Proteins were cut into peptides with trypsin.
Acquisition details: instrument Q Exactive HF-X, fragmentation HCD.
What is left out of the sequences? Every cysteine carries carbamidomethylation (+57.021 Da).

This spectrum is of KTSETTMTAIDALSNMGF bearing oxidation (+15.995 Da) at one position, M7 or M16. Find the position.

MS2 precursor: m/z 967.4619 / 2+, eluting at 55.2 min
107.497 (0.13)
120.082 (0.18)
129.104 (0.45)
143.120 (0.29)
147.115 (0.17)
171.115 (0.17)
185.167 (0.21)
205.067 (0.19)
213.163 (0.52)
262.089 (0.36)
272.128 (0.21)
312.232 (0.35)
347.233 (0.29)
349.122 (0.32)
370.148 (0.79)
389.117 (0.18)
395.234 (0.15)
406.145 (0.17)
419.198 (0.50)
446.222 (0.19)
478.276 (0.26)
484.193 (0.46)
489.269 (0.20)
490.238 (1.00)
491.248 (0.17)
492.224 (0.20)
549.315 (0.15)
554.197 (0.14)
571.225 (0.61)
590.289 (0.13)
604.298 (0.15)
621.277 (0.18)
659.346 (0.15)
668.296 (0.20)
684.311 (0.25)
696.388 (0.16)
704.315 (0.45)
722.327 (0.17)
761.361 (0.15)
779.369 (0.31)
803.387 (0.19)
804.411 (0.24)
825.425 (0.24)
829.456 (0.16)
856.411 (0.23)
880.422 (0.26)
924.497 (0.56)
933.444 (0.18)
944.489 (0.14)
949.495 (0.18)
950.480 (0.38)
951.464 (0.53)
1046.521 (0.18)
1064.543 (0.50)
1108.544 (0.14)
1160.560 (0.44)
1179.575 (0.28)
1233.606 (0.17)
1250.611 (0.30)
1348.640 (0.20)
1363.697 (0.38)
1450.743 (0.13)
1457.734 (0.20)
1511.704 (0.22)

M16, not M7, is consistent with y3 at 370.148, y5 at 571.225 and b9 at 951.464. The modified residue is M16: KTSETTMTAIDALSNM[Oxidation]GF.

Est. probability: 0.99
Ions assigned:
- 370.148: y3
- 571.225: y5
- 951.464: b9
- 1064.543: b10
- 484.193: y4
- 1363.697: b13
- 349.122: internal SNM[Oxidation]
- 779.369: b7
- 1250.611: b12
- 1179.575: b11
- 880.422: b8
- 684.311: y6
- 856.411: b16^2
- 1046.521: b10-H2O
- 120.082: imm F
- 933.444: b9-H2O
- 406.145: internal SNM[Oxidation]G
- 761.361: b7-H2O
- 554.197: y5-NH3
- 590.289: b11^2
- 1450.743: b14